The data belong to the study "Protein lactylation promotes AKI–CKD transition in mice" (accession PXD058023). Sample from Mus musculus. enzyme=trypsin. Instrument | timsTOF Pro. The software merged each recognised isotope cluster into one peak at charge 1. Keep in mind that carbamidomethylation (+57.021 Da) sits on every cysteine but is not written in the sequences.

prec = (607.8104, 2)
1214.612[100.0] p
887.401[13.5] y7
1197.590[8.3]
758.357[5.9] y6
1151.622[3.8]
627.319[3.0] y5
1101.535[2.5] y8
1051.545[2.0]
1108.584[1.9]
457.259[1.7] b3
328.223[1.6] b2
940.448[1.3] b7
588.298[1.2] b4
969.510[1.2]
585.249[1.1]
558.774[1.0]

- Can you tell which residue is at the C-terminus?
  Lysine (K)

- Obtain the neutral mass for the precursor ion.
  1213.606 Da, the result of (m/z minus 1.00728) times 2.

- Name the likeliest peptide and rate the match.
  1) LK[+86.0368]EMTNHQK (fairly high)

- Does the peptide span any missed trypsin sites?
  Zero missed sites.